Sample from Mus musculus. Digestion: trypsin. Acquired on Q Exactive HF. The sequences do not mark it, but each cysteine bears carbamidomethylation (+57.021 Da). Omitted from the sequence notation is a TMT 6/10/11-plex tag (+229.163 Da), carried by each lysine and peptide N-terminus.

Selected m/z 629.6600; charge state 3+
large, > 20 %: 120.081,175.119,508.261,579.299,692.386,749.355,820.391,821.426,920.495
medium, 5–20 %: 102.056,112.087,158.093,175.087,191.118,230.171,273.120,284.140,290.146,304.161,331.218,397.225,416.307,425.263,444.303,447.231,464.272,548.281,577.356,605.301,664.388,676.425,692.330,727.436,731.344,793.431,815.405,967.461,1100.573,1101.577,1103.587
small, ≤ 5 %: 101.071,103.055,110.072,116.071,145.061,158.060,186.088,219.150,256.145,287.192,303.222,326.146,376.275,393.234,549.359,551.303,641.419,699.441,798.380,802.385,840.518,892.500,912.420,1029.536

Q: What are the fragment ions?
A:
ion	m/z
y1 +R	175.119
y4 +SGQ	447.231
y5 +T	548.281
y6 +G	605.301
y7 +S	692.330
y8 +G	749.355
y9 +A	820.391
y10 +F	967.461
b1 +Y	393.234
b2 +D	508.261
b3 +A	579.299
b4 +L	692.386
b5 +E	821.426
b6 +V	920.495
y1-NH3	158.093
y8-H2O	731.344
y9-H2O	802.385
a3	551.303
a4	664.388
a5	793.431
a6	892.500
internal-GS	145.061
internal-GQ	186.088
internal-SGQ	273.120
immonium Q	101.071
immonium E	102.056
immonium R-NH3	112.087
immonium F	120.081
intact tag	230.171

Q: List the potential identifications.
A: YDALEVFAGSGTSGQR (90%)

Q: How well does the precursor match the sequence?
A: A theoretical m/z of 629.6530 puts the error at +11.1 ppm.

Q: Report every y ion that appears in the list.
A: y1, y4, y5, y6, y7, y8, y9 and y10.